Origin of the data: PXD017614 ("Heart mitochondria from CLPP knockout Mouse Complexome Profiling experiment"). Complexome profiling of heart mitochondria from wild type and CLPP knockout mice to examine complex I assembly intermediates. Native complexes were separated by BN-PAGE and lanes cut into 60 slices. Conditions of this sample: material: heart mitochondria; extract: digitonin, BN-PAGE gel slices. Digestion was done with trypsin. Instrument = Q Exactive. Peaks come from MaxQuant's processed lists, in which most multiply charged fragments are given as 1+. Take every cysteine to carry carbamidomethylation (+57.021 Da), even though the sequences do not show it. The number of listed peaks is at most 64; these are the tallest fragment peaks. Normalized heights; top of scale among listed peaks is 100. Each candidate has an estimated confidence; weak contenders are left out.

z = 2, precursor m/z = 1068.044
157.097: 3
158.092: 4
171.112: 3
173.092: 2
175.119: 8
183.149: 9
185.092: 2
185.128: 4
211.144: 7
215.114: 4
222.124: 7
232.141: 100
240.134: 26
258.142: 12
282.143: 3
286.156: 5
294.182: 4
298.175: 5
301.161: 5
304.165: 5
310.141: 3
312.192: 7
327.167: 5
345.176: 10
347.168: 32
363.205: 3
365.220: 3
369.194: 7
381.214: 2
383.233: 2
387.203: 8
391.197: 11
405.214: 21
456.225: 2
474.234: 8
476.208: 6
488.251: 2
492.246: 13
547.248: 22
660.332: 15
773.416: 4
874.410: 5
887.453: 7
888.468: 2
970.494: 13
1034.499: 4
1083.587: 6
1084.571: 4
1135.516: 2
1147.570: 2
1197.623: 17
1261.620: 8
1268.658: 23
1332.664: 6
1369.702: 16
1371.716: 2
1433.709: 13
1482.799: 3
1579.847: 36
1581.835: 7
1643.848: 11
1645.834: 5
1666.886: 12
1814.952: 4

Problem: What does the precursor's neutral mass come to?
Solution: By the relation M = (m/z − 1.00728) × 2, M is 2134.073 Da.

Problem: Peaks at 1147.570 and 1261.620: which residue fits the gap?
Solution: Between the peaks lies a gap of 114.050, matching asparagine (N), for which the residue mass is 114.043.

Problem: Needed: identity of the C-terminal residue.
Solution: Arginine, written R.

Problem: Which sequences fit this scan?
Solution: EKFSPLTANLM(ox)NLLAEN(deam)GR
Confidence: 99%

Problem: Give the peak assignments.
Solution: y2 232.141; y15-64 1579.847; y3 347.168; b2-18 240.134; y12-64 1268.658; y5 547.248; b3 405.214; y11-64 1197.623; y13-64 1369.702; y6 660.332; y13 1433.709; b9-18 970.494; b4 492.246; b2 258.142; y16-64 1666.886; y15 1643.848; internal-PL-28 183.149; y1 175.119; b3-18 387.203; b4-18 474.234; y11 1261.620; internal-PL 211.144; internal-PLT 312.192; y8 887.453; y12 1332.664; b10-18 1083.587; y4 476.208; internal-SPL 298.175; y2-17 215.114; internal-PLT-18 294.182; y9 1034.499; y7 773.416; y1-17 158.092; internal-LA 185.128; b10-17 1084.571; internal-KFS 363.205; y14-64 1482.799; internal-SP-28 157.097; y10 1147.570; internal-LM(ox)NL 488.251; internal-TA 173.092; internal-SP 185.092

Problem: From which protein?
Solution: ATP synthase peripheral stalk subunit OSCP, mitochondrial (Atp5po, Q9DB20), residues 99 to 117.

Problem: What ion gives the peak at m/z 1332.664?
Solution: m/z 1332.664 is identified as y12, representing the last 12 residues (ANLMNLLAENGR), charge 1+.